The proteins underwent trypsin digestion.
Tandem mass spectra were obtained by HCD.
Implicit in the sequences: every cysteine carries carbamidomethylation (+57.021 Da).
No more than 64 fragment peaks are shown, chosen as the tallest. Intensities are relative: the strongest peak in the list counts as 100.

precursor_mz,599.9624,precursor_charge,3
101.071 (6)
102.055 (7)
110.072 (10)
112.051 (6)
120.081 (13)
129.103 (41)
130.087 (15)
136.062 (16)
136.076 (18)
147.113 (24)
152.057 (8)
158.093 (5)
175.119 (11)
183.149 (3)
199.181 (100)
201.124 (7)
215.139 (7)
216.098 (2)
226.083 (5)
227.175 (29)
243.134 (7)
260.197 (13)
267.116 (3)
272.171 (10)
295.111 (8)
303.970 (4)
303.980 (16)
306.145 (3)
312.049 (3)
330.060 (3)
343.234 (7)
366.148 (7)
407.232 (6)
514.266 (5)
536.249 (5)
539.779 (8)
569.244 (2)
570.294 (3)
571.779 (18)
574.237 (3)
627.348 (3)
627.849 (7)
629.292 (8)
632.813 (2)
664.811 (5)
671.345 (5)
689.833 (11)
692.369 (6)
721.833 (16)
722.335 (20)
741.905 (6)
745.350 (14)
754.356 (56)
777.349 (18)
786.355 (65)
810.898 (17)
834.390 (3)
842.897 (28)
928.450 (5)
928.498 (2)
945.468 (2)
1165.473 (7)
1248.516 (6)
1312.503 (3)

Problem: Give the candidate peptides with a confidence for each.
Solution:
1. LLENADDREATYM(+15.99)LK	very strong, 99%

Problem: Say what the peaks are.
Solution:
y1	147.113
y2	260.197
y3	407.232
y4	570.294
y5	671.345
y8++	514.266
y9++	571.779
y10++	629.292
y11++	664.811
y12++	721.833
y13++	786.355
y14++	842.897
b2	227.175
y1-H2O	129.103
y1-NH3	130.087
y3-CH4SO	343.234
y9-CH4SO++	539.779
y11-CH4SO++	632.813
y12-CH4SO++	689.833
y13-CH4SO++	754.356
y13-H2O++	777.349
y14-CH4SO++	810.898
y14-NH3++	834.390
a2	199.181
internal LE-CO	215.139
internal LE	243.134
E immonium	102.055
Y immonium	136.076
y12++ 13C	722.335

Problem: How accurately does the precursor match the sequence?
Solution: Taking 599.9611 as the calculated m/z, the error equals +2.2 ppm.

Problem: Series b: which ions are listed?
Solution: b2.